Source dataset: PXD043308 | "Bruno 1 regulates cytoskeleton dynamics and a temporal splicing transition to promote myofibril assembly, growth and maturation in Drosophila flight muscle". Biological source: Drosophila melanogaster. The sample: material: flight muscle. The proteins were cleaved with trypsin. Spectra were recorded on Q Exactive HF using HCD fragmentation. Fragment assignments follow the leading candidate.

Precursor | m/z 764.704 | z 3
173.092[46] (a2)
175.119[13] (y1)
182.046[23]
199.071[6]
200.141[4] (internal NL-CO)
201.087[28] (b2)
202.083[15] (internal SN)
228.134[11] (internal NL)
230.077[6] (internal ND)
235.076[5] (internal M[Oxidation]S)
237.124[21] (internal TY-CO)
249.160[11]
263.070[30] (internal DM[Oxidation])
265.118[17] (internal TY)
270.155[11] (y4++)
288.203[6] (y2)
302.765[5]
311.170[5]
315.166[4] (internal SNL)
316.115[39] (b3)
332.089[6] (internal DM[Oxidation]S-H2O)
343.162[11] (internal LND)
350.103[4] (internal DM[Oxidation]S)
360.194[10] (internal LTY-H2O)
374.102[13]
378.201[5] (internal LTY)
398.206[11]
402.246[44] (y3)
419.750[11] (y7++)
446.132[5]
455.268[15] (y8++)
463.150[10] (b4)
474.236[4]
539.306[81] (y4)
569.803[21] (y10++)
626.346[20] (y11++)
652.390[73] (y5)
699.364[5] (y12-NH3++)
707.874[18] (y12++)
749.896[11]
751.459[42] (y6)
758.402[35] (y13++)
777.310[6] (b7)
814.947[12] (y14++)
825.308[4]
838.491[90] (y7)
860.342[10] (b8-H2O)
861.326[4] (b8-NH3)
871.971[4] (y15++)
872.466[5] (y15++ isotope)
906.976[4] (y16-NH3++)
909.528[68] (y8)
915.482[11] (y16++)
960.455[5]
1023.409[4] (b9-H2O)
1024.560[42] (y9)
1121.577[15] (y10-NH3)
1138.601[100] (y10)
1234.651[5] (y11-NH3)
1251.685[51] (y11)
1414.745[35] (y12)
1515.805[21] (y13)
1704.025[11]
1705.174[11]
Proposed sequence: AEDM[Oxidation]SNLTYLNDASVLHNLR
Reliability: very high
Molecular formula: C96H154N28O35S; Monoisotopic mass: 2291.0852 Da; Explained intensity: 90%; Backbone bonds with an ion: 18 of 19; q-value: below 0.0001; Residues the ladder does not order: A1-E2